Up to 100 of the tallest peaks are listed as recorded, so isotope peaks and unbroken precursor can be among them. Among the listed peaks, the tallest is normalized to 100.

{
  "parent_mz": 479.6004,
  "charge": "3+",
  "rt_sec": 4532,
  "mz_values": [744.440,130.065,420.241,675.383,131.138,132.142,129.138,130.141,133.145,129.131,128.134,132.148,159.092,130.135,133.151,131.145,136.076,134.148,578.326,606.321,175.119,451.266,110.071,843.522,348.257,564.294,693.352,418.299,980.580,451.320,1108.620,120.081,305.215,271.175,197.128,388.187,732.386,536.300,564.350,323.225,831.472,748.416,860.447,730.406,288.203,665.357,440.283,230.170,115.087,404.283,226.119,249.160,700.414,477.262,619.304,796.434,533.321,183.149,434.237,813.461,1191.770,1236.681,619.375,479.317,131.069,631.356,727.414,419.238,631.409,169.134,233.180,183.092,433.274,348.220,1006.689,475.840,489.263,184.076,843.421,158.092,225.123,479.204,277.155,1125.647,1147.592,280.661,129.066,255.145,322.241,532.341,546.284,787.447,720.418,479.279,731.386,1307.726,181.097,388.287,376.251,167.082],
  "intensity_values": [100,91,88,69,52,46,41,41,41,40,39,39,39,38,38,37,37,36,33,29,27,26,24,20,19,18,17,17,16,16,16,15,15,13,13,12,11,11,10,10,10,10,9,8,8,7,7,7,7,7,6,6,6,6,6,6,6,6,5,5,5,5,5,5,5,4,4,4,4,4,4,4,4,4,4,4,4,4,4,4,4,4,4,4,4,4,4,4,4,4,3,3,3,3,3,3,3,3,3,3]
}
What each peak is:
y6 744.440
b1 420.241
tag reporter 131.138
tag reporter 132.142
tag reporter 129.138
tag reporter 130.141
tag reporter 133.145
tag reporter 129.131
tag reporter 128.134
tag reporter 132.148
immonium W 159.092
tag reporter 130.135
tag reporter 133.151
tag reporter 131.145
immonium Y 136.076
tag reporter 134.148
a2 578.326
b2 606.321
y1 175.119
y3 451.266
b3 693.352
intact tag 305.215
y2-17 271.175
int T[Dehydrated]L 197.128
y4 564.350
y7 831.472
y2 288.203
a3 665.357
int LY-28 249.160
y3-17 434.237
y7-18 813.461
y6-17 727.414
int T[Dehydrated]L-28 169.134
y1-17 158.092
int LY 277.155
int PT[Dehydrated] 181.097
Candidates: {"[TMTpro]-DWSPT[Dehydrated]LYIR": "90%"}
PTMs: a TMTpro tag on the N-terminus and dehydration on T5; Elemental formula: C62[13C]7H102N14[15N]2O17; Theoretical neutral mass: 1435.7784 Da; Error: +0.6 ppm; Bonds covered: 7 of 8; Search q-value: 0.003; From protein: Glycerol-3-phosphate dehydrogenase, mitochondrial (Gpd2, P35571); Protein positions: 474-482; Residues whose order the peaks leave open: P4-T5

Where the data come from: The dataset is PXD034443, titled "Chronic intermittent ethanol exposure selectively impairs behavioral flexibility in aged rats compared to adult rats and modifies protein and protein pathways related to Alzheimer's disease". The sample under study is from Rattus norvegicus. The sample: material: hippocampus; time: aged (70 weeks old at start); tmt mix: ethanol gavage and water gavage rats; fraction: 8. Digest: trypsin. Recorded on Q Exactive HF.